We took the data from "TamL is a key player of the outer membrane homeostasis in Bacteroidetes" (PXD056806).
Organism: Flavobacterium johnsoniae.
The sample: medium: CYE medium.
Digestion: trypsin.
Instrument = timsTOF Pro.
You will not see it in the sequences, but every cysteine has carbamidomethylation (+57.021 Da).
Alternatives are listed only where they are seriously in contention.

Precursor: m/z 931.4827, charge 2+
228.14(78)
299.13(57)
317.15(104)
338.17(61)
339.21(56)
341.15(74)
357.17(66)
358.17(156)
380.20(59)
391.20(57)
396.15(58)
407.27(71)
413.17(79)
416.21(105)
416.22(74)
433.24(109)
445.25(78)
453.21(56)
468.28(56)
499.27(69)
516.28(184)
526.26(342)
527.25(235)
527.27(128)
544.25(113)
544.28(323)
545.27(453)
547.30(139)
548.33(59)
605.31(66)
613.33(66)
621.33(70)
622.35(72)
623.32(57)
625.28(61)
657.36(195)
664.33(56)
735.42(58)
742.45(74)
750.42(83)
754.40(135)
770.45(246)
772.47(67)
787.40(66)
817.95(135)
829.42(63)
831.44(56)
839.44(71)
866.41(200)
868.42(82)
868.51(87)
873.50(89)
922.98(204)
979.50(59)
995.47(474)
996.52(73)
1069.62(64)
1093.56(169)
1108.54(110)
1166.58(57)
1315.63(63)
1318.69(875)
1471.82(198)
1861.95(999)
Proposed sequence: VSQTQPIIEGFDGLMAR [0.90]
Molecular formula: C81H132N22O26S
Theoretical neutral mass: 1860.9404 Da
Mass error: +5.6 ppm
Bond coverage: 6 of 16
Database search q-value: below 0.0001
Identified fragments:
m/z 299.13: internal SQT-18
m/z 317.15: internal SQT
m/z 358.17: internal QTQ
m/z 416.22: b4
m/z 516.28: a5
m/z 526.26: b5-18
m/z 527.25: b5-17
m/z 544.28: b5
m/z 547.30: y5
m/z 623.32: b6-18
m/z 657.36: internal PIIEGF
m/z 754.40: b7
m/z 829.42: y15-18^2
m/z 866.41: y8
m/z 922.98: parent-17^2
m/z 979.50: b9-17
m/z 995.47: y9
m/z 1108.54: y10
m/z 1315.63: b12
m/z 1318.69: y12